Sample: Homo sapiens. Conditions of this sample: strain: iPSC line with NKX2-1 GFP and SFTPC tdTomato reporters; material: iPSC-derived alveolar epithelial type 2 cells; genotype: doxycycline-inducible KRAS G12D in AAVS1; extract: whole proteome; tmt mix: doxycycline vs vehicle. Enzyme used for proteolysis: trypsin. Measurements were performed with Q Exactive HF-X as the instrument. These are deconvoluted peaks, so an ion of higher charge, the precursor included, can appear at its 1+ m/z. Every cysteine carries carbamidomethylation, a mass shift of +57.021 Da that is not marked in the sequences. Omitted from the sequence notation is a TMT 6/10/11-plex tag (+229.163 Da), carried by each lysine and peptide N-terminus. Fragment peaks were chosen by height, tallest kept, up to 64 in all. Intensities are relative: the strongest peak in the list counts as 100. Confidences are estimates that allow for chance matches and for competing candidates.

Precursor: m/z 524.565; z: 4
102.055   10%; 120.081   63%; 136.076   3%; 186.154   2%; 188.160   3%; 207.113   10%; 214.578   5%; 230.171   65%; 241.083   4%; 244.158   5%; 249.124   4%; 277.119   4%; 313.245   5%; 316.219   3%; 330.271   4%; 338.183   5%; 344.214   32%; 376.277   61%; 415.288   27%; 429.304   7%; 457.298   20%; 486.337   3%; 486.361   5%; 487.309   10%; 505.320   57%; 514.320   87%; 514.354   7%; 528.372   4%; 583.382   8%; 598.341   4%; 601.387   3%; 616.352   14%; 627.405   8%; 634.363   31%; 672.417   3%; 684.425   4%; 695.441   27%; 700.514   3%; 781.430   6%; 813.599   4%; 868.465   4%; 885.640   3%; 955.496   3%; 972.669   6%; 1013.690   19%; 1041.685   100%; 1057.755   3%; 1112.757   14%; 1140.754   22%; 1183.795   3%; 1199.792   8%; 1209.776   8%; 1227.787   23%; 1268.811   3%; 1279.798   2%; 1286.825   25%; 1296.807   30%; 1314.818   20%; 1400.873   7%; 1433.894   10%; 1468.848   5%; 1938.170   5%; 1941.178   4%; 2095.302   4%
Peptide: NLGIGKVSSFEEK
Estimated probability: 99%
Modifications: only the fixed ones | Elemental formula: C86[13C]12H162N19[15N]3O27 | Monoisotopic mass: 2094.2293 Da | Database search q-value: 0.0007 | Source protein: Malate dehydrogenase, mitochondrial (MDH2, P40926) | Protein positions: 302-314 | Organism: Homo sapiens | Stretches of unproven order: none
Fragment matches: Imm-E = 102.055, Imm-F = 120.081, tag ion = 230.171, y2-18^2+ = 244.158, int. FE-28 = 249.124, int. FE = 277.119, a1 = 316.219, b1 = 344.214, y1 = 376.277, int. GK = 415.288, a2 = 429.304, b2 = 457.298, y2-18 = 487.309, y2 = 505.320, b3 = 514.320, int. GKV = 514.354, int. IGK = 528.372, int. GKVS = 601.387, y3-18 = 616.352, b4 = 627.405, y3 = 634.363, b5 = 684.425, y4 = 781.430, y5 = 868.465, y6 = 955.496, a6 = 1013.690, b6 = 1041.685, a7 = 1112.757, b7 = 1140.754, a8 = 1199.792, b8-18 = 1209.776, b8 = 1227.787, a9 = 1286.825, b9-18 = 1296.807, b9 = 1314.818, y9 = 1468.848